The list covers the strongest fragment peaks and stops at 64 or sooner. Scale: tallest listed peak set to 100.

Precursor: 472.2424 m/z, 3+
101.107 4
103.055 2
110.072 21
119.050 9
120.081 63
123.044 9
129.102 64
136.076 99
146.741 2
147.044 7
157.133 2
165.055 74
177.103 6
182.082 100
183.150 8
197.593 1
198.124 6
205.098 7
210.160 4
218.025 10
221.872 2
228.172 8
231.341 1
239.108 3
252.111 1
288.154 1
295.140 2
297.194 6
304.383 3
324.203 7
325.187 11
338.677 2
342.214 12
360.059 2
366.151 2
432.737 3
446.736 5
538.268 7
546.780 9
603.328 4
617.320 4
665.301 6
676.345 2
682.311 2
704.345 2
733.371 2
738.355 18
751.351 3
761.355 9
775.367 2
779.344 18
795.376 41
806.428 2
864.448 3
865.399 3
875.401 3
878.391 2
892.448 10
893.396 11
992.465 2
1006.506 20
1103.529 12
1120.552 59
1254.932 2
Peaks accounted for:
ion	m/z
y1 +Y	182.08
y6	761.36
b2 +KV	228.17
b3 +N	342.21
b8^2+	446.74
b9 +N	1006.51
b10 +N	1120.55
b11^2+ +L	617.32
b2-H2O	210.16
b3-H2O	324.20
b3-NH3	325.19
b10-NH3	1103.53
a1	101.11
int HN	252.11
int HNN	366.15
int PSQTHN	665.30
imm. H	110.07
imm. Y	136.08
ID: KVNPSQTHNNLY
Probability correct: 99%
Mods: none
Theoretical neutral mass: 1413.7001 Da
Precursor mass error: +3.7 ppm
Backbone bonds with an ion: 7 of 11
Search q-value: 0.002
Observed mass: 1413.705 Da
Order not shown by the fragments: K1-V2, P4-Q6, T7-H8

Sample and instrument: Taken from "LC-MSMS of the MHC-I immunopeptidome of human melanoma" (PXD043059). The sample is from Homo sapiens. Sample details: extract: MHC class I immunoprecipitated peptides. Enzyme: none (no digestion step). The peptides were measured on orbitrap.